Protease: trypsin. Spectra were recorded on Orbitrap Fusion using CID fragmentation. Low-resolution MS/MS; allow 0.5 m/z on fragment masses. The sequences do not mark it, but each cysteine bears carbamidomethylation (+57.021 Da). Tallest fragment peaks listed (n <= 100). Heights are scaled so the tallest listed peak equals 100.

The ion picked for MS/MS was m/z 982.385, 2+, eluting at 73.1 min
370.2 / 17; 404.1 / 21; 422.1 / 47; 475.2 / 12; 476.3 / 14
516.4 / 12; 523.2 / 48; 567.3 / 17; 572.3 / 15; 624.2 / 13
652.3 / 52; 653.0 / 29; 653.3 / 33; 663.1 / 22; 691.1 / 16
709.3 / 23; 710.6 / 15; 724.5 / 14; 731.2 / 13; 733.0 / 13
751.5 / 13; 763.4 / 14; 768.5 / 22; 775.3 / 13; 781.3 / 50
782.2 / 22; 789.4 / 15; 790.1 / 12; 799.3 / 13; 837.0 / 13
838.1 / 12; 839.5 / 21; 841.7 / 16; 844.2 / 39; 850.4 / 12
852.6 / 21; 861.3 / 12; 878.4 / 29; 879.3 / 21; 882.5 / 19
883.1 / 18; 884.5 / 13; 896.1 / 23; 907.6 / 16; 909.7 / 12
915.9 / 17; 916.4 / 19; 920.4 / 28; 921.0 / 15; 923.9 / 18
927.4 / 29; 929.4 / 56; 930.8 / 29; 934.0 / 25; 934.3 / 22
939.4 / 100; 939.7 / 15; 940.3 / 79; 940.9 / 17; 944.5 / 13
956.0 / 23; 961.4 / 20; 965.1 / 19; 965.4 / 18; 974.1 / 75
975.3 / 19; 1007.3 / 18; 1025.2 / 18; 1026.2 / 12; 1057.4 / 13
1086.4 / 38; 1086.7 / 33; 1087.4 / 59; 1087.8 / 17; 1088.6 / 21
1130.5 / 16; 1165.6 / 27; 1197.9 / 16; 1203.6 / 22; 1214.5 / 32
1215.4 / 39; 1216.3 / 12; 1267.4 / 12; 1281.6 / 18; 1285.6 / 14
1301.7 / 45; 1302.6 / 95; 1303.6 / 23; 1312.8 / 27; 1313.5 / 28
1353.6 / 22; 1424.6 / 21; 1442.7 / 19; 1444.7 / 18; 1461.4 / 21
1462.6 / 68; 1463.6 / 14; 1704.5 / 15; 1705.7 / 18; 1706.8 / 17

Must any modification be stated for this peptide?
No reportable modification.

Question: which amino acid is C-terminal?
R, arginine.

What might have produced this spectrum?
VCGWCSQFGTEETCSR, probability 99%

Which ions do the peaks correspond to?
404.1 is y3-H2O, 422.1 is y3, 475.2 is a4, 523.2 is y4, 652.3 is y5, 763.4 is y6-H2O, 781.3 is y6, 782.2 is y6 M+1, 850.4 is a7, 861.3 is b7-NH3, 878.4 is b7, 882.5 is y7, 939.4 is y8, 1086.4 is y9, 1214.5 is y10, 1301.7 is y11, 1424.6 is b12-NH3

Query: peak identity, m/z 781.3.
The identity of the m/z 781.3 peak is y6: the last 6 residues (EETCSR), charge 1+.

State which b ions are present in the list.
b7.

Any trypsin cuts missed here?
No missed sites.